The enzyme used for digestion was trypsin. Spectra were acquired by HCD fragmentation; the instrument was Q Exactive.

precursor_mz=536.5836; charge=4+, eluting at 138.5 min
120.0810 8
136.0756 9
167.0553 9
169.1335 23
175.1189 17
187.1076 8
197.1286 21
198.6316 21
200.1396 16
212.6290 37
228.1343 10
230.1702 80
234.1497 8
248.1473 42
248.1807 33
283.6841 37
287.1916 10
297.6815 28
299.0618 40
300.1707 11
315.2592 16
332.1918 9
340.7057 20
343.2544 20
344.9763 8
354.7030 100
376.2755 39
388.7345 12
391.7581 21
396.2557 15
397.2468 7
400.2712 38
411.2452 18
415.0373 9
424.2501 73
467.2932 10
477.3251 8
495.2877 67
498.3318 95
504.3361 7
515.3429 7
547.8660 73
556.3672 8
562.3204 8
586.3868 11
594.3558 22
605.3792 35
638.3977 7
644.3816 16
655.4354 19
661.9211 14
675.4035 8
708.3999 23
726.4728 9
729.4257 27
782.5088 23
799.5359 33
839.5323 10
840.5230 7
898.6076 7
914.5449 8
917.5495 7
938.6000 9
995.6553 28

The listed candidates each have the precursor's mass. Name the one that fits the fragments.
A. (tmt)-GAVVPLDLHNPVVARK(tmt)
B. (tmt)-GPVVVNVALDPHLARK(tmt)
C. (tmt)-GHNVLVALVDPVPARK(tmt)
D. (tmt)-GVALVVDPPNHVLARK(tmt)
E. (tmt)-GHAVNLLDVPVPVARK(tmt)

(tmt)-GHAVNLLDVPVPVARK(tmt), choice E.

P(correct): 0.99
Assigned peaks: 376.2755 y1+ | 799.5359 y5+ | 400.2712 y5++ | 898.6076 y6+ | 995.6553 y7+ | 498.3318 y7++ | 547.8660 y8++ | 605.3792 y9++ | 661.9211 y10++ | 287.1916 b1+ | 424.2501 b2+ | 212.6290 b2++ | 495.2877 b3+ | 248.1473 b3++ | 594.3558 b4+ | 297.6815 b4++ | 708.3999 b5+ | 354.7030 b5++ | 411.2452 b6++ | 586.3868 y3-NH3+ | 782.5088 y5-NH3+ | 391.7581 y5-NH3++ | 396.2557 a2+ | 467.2932 a3+ | 169.1335 internal VP-CO | 197.1286 internal VP | 200.1396 internal NL-CO | 228.1343 internal NL | 230.1702 tag ion